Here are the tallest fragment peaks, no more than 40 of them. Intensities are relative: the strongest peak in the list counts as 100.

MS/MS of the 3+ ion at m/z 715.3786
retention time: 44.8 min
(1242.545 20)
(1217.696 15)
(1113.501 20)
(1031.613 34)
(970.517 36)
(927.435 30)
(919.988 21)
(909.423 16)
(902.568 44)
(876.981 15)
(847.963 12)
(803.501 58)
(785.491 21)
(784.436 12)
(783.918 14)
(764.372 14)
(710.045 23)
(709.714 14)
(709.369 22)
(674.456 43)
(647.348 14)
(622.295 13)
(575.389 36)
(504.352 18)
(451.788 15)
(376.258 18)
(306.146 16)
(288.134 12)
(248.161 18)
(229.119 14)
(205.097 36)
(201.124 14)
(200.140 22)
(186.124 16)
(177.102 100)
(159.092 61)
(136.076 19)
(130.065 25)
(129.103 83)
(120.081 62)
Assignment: GFTSGKWYWEVEVAKKTK
How sure: secure
Modifications: none
Theoretical neutral mass: 2143.1102 Da
Explained intensity: 91%
Bonds covered: 14 of 17
Taxon: Homo sapiens
Stretches of unproven order: G1-F2, S4-G5, T17-K18
Assignments:
248.16	y2
376.26	y3
504.35	y4
575.39	y5
674.46	y6
803.50	y7
902.57	y8
451.79	y8(2+)
1031.61	y9
1217.70	y10
783.92	y12(2+)
847.96	y13(2+)
919.99	y15(2+)
970.52	y16(2+)
647.35	y16(3+)
205.10	b2
306.15	b3
764.37	b7
927.44	b8
1113.50	b9
1242.55	b10
129.10	y1-18
785.49	y7-18
288.13	b3-18
909.42	b8-18
177.10	a2
709.37	precursor-18(3+)
186.12	internal-GK
200.14	internal-AK
201.12	internal-EV-28
229.12	internal-EV
120.08	F immonium
136.08	Y immonium
159.09	W immonium

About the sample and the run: Source organism: Homo sapiens. For digestion, trypsin was used. Method used for fragmentation: HCD.